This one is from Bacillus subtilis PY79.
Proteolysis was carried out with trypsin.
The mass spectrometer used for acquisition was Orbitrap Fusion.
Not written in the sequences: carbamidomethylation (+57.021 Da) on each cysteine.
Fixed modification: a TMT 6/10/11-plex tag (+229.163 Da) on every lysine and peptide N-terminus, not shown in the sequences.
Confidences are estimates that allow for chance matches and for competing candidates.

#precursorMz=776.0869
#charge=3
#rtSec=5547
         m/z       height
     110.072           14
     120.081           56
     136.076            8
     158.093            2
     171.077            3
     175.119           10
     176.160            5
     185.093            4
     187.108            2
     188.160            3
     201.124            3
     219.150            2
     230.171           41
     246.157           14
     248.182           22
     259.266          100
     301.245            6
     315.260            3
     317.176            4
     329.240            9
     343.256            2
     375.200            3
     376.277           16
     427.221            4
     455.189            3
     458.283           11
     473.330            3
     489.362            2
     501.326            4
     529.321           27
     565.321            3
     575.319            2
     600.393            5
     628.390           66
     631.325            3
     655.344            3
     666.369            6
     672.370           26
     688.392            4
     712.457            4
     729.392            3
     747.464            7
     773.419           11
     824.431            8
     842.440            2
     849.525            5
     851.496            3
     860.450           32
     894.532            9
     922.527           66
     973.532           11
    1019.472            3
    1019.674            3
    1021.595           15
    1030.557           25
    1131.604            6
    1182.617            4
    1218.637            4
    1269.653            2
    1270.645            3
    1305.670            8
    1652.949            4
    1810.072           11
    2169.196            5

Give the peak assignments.
175.119 = y1+ +R | 246.157 = y2+ +A | 375.200 = y3+ +E | 575.319 = y5+ +SI | 672.370 = y6+ +P | 773.419 = y7+ +T | 860.450 = y8+ +S | 973.532 = y9+ +L | 1030.557 = y10+ +G | 1131.604 = y11+ +T | 1218.637 = y12+ +S | 1305.670 = y13+ +S | 329.240 = b1+ +V | 458.283 = b2+ +E | 529.321 = b3+ +A | 628.390 = b4+ +V | 922.527 = b6+ +FF | 1021.595 = b7+ +V | 158.093 = y1-NH3+ | 655.344 = y6-NH3+ | 842.440 = y8-H2O+ | 301.245 = a1+ | 501.326 = a3+ | 600.393 = a4+ | 894.532 = a6+ | 185.093 = internal PS | 187.108 = internal VS | 201.124 = internal LS | 427.221 = internal PSIE | 120.081 = immonium F | 230.171 = whole tag

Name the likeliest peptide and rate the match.
VEAVFFVSSTGLSTPSIEAR
ID confidence: secure

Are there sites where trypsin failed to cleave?
None present.

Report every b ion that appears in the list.
b1, b2, b3, b4, b6 and b7.